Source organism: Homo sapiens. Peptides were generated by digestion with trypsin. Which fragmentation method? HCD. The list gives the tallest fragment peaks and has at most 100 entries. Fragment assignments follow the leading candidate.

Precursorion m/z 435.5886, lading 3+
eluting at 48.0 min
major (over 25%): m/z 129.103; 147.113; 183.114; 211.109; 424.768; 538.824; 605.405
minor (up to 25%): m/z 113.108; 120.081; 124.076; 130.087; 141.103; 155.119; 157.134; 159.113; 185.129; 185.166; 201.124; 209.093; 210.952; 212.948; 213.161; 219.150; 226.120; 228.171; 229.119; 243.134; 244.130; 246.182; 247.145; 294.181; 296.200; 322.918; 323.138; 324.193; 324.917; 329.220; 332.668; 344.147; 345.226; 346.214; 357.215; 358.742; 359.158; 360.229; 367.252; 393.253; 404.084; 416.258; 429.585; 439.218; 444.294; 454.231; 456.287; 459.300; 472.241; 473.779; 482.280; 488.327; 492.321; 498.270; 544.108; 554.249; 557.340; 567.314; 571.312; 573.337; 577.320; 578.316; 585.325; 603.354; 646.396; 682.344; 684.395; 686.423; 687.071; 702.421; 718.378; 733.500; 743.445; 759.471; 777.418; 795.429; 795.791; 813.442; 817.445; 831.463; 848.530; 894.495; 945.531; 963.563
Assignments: 120.08 = imm F, 129.10 = y1-H2O, 130.09 = y1-NH3, 147.11 = y1, 185.17 = internal VL-CO, 201.12 = a2, 211.11 = b2-H2O, 213.16 = internal VL, 219.15 = internal VF-CO, 228.17 = y2-H2O, 229.12 = b2, 244.13 = internal DK, 246.18 = y2, 247.15 = internal VF, 324.19 = b3-H2O, 344.15 = internal LDD, 346.21 = internal VFV, 357.22 = internal DKL, 358.74 = y6-NH3^2+, 359.16 = internal DDK, 360.23 = internal LVF, 367.25 = y6^2+, 393.25 = y3, 416.26 = y7-NH3^2+, 424.77 = y7^2+, 429.59 = prec-H2O^3+, 439.22 = b4-H2O, 456.29 = internal DKLV, 459.30 = internal LVFV, 472.24 = internal LDDK, 482.28 = y8^2+, 488.33 = internal KLVF, 492.32 = y4, 538.82 = y9^2+, 554.25 = b5-H2O, 571.31 = b10-NH3^2+, 605.41 = y5, 682.34 = b6-H2O, 733.50 = y6, 795.43 = b7-H2O, 813.44 = b7, 848.53 = y7, 894.50 = b8-H2O, 963.56 = y8
Candidates, best first:
1. (+42.01)-SVLDDKLVFVK - confident
Mods: acetylation on the N-terminus
From protein: Anoctamin-6 (ANO6, Q4KMQ2)
Protein positions: 115-125
Organism: Homo sapiens
Measured neutral mass: 1303.744 Da